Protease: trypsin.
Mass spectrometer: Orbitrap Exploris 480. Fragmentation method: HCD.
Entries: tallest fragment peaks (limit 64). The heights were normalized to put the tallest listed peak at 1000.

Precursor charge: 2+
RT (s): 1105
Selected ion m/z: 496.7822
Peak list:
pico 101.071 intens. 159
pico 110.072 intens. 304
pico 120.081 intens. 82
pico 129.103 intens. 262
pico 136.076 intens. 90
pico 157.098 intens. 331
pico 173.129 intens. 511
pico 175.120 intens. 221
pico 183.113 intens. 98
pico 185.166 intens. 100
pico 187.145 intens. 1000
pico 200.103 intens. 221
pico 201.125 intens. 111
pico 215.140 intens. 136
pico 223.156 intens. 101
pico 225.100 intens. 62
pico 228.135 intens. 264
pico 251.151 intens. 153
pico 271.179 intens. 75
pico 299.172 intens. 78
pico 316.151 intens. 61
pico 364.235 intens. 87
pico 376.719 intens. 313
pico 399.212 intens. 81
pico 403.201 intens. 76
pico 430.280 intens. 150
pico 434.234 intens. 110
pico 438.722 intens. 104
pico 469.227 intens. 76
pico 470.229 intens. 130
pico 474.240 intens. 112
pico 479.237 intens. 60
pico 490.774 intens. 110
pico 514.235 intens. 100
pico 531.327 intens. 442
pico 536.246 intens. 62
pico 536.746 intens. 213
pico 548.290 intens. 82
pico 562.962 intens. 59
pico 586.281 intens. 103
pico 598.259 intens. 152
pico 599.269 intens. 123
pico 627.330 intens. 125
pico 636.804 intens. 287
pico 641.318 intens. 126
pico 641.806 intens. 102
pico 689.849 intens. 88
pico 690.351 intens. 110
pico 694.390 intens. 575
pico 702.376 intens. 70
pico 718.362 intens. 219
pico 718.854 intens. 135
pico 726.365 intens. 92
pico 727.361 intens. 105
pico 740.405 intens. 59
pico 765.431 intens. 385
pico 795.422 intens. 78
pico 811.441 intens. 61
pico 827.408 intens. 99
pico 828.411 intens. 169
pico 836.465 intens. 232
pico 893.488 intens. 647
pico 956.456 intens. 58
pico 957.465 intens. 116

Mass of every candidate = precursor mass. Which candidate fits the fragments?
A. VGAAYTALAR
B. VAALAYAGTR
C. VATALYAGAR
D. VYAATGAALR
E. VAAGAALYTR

A

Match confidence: 99%
Interpreted peaks:
129.103: a2
136.076: imm(Y)
157.098: b2
175.120: y1
200.103: int GAA
228.135: b3
271.179: a4
299.172: b4
430.280: y4
531.327: y5
694.390: y6
765.431: y7
836.465: y8
893.488: y9
Probably mixed in: TLTVDETKEMYR [z=3] - b2 215.140, y3 469.227, y5 726.365, y6 827.408, y7 956.456